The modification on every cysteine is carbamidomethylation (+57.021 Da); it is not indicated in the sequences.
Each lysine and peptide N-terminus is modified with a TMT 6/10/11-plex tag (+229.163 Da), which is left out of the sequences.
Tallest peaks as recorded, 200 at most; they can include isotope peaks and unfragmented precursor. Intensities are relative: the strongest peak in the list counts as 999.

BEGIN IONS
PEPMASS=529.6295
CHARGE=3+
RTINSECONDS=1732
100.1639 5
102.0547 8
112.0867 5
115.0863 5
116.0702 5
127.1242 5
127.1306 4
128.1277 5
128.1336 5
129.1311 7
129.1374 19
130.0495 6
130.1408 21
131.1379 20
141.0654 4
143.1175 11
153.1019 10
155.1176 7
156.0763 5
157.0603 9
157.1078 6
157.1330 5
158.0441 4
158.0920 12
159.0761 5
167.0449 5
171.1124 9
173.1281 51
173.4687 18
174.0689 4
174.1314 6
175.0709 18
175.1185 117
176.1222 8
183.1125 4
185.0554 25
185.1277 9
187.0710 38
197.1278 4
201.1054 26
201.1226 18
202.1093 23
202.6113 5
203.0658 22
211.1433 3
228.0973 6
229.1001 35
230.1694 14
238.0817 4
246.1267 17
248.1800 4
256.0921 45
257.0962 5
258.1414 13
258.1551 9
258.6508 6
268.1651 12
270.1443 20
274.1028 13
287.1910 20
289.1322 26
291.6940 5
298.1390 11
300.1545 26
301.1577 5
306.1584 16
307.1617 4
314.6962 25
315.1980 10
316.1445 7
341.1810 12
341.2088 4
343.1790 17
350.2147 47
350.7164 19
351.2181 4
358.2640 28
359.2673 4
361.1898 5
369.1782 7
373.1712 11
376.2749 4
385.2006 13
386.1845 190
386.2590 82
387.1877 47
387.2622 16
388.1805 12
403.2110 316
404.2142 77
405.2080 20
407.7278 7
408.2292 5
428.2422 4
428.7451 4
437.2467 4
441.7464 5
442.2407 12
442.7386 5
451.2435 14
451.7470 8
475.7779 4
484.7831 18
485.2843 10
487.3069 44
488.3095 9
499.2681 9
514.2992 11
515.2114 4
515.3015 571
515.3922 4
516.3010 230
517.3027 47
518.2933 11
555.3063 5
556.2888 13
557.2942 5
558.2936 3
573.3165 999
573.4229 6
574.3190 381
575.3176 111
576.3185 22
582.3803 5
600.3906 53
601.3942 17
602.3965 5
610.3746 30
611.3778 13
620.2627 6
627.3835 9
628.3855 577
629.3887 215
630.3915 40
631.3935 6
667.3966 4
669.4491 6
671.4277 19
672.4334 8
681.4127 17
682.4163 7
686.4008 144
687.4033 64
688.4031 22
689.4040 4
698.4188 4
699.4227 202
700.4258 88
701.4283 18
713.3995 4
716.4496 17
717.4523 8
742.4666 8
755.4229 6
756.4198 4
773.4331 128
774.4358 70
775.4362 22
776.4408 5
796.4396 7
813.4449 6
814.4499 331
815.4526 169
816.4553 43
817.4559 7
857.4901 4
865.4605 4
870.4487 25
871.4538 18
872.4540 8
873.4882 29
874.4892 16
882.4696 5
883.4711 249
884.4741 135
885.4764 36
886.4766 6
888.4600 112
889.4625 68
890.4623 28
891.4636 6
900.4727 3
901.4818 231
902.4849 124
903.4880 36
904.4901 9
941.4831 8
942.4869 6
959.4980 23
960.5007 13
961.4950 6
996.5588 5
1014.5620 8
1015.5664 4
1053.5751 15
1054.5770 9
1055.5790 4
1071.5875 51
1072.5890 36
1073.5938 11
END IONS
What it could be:
#1 GVELADSLGLPMR - 99%
Modified residues: only the fixed ones; Explained intensity: 92%; Measured neutral mass: 1585.867 Da
Peak identities:
immonium E: 102.0547
immonium R-NH3: 112.0867
reporter ion: 127.1242
reporter ion: 127.1306
reporter ion: 128.1277
reporter ion: 128.1336
reporter ion: 129.1311
reporter ion: 129.1374
reporter ion: 130.1408
reporter ion: 131.1379
int(LG-CO): 143.1175
y1-H2O+: 157.1078
int(LA-CO): 157.1330
y1-NH3+: 158.0920
int(AD-CO): 159.0761
int(LG): 171.1124
int(SL-CO): 173.1281
int(SL-CO) M+1: 174.1314
int(DS-CO): 175.0709
y1+: 175.1185
y1+ M+1: 176.1222
int(SL-H2O): 183.1125
int(DS-H2O): 185.0554
int(LA): 185.1277
int(AD): 187.0710
int(PM-CO): 201.1054
int(SL): 201.1226
int(DS): 203.0658
int(LP): 211.1433
int(PM): 229.1001
intact tag: 230.1694
int(ADS-H2O): 256.0921
int(ADS-H2O) M+1: 257.0962
y4++: 258.6508
int(GLP): 268.1651
int(ADS): 274.1028
b1+: 287.1910
y2-NH3+: 289.1322
int(LAD): 300.1545
int(LAD) M+1: 301.1577
y2+: 306.1584
y2+ M+1: 307.1617
a2+: 358.2640
a2+ M+1: 359.2673
int(DSLG): 373.1712
y3-H2O+: 385.2006
y3-NH3+: 386.1845
b2+: 386.2590
int(LADS): 387.1877
b2+ M+1: 387.2622
y3+: 403.2110
y3+ M+1: 404.2142
a3+: 487.3069
a3+ M+1: 488.3095
y4-NH3+: 499.2681
b3+: 515.3015
b3+ M+1: 516.3010
b3+ M+2: 517.3027
y5-NH3+: 556.2888
y5-NH3+ M+1: 557.2942
y5-NH3+ M+2: 558.2936
y5+: 573.3165
y5+ M+1: 574.3190
y5+ M+2: 575.3176
y5+ M+3: 576.3185
a4+: 600.3906
a4+ M+1: 601.3942
a4+ M+2: 602.3965
b4-H2O+: 610.3746
b4-H2O+ M+1: 611.3778
b4+: 628.3855
b4+ M+1: 629.3887
b4+ M+2: 630.3915
b4+ M+3: 631.3935
a5+: 671.4277
a5+ M+1: 672.4334
b5-H2O+: 681.4127
b5-H2O+ M+1: 682.4163
y6+: 686.4008
y6+ M+1: 687.4033
y6+ M+2: 688.4031
y6+ M+3: 689.4040
b5+: 699.4227
b5+ M+1: 700.4258
b5+ M+2: 701.4283
y7-H2O+: 755.4229
y7-H2O+ M+1: 756.4198
y7+: 773.4331
y7+ M+1: 774.4358
y7+ M+2: 775.4362
y7+ M+3: 776.4408
b6-H2O+: 796.4396
b6+: 814.4499
b6+ M+1: 815.4526
b6+ M+2: 816.4553
b6+ M+3: 817.4559
y8-H2O+: 870.4487
y8-H2O+ M+1: 871.4538
y8-H2O+ M+2: 872.4540
a7+: 873.4882
a7+ M+1: 874.4892
b7-H2O+: 883.4711
b7-H2O+ M+1: 884.4741
b7-H2O+ M+2: 885.4764
b7-H2O+ M+3: 886.4766
y8+: 888.4600
y8+ M+1: 889.4625
y8+ M+2: 890.4623
y8+ M+3: 891.4636
b7+: 901.4818
b7+ M+1: 902.4849
b7+ M+2: 903.4880
b7+ M+3: 904.4901
y9-H2O+: 941.4831
y9-H2O+ M+1: 942.4869
y9+: 959.4980
y9+ M+1: 960.5007
b8-H2O+: 996.5588
b8+: 1014.5620
b8+ M+1: 1015.5664
b9-H2O+: 1053.5751
b9-H2O+ M+1: 1054.5770
b9-H2O+ M+2: 1055.5790
b9+: 1071.5875
b9+ M+1: 1072.5890
b9+ M+2: 1073.5938

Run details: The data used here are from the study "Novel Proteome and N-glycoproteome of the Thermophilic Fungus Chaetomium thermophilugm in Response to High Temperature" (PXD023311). organism=Thermochaetoides thermophila. Sample conditions: strain: CGMCC 3.17990; material: mycelium; medium: CCM medium; time: 3 days growth; temperature: 30, 50 and 55 °C mixed in one TMT set; fraction: 8. For digestion, trypsin was used. Note that the data were acquired on Q Exactive Plus with HCD fragmentation.